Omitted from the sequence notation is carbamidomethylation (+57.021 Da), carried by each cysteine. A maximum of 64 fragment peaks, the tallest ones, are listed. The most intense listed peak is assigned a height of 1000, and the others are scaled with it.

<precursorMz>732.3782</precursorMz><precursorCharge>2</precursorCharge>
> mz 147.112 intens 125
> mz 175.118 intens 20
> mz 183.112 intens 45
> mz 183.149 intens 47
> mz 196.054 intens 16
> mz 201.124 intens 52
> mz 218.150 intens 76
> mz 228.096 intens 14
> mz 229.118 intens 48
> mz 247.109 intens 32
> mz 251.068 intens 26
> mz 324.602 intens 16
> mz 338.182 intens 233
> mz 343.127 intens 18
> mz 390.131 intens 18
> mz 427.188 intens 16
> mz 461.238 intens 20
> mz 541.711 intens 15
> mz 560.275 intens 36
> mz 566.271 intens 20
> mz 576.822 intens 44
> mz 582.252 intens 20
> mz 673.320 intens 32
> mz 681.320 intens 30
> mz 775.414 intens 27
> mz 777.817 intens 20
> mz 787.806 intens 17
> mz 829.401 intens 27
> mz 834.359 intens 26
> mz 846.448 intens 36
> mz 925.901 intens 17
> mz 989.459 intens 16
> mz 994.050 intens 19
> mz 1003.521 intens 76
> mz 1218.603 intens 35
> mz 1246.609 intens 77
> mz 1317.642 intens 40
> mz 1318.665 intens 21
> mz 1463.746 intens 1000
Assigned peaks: 147.112 -> y1; 201.124 -> y2-NH3; 218.150 -> y2; 461.238 -> y4; 576.822 -> y10++; 673.320 -> y6; 1003.521 -> b9; 1218.603 -> a11; 1246.609 -> b11; 1317.642 -> b12; 1463.746 -> prec
Peptide matches: {"[Gln->pyro-Glu]-QEAPILRPDNEAK": 0.99}
Modifications: cyclisation to pyroglutamate on the N-terminus; Formula: C63H102N18O22; Calculated mass: 1462.7416 Da; Intensity explained: 64%; Protein's organism: Caenorhabditis elegans; Observed mass: 1462.742 Da

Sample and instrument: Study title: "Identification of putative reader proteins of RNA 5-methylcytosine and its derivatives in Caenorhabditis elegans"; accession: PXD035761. Organism: Caenorhabditis elegans. The sample: material: whole worm lysate, RNA bait pulldown; time: gravid adult; medium: NGM plates with E. coli HB101. Digestion protease: trypsin. MS used: Q Exactive. Multiply charged fragments may be listed at their singly charged m/z, since the data were charge-deconvoluted.